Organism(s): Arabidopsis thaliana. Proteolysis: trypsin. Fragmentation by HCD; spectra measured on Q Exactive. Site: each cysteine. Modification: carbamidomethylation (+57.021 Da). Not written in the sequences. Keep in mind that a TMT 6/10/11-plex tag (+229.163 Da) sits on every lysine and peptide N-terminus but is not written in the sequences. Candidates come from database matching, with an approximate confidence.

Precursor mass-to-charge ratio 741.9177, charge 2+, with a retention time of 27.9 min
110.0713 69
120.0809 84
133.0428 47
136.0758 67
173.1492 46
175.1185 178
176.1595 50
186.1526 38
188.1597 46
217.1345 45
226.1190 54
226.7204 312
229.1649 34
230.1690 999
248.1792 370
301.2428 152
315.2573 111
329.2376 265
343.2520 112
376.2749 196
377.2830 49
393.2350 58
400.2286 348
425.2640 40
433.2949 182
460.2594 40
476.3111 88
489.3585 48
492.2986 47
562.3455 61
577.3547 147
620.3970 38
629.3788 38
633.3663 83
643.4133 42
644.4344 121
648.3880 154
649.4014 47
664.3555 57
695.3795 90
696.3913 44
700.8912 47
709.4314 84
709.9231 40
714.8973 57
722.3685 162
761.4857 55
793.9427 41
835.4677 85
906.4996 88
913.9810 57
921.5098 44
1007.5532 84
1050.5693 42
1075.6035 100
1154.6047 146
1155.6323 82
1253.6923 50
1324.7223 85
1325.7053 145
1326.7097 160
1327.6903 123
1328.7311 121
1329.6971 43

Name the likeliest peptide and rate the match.
VFTAICEGK [0.99]

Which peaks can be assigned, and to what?
| m/z | ion |
|---|---|
| 376.2749 | y1 |
| 433.2949 | y2 |
| 562.3455 | y3 |
| 722.3685 | y4 |
| 835.4677 | y5 |
| 906.4996 | y6 |
| 1007.5532 | y7 |
| 1154.6047 | y8 |
| 329.2376 | b1 |
| 476.3111 | b2 |
| 577.3547 | b3 |
| 648.3880 | b4 |
| 761.4857 | b5 |
| 921.5098 | b6 |
| 1050.5693 | b7 |
| 301.2428 | a1 |
| 620.3970 | a4 |
| 120.0809 | imm F |
| 133.0428 | imm C(cam) |
| 230.1690 | intact tag |
| 377.2830 | y1 13C |
| 649.4014 | b4 13C |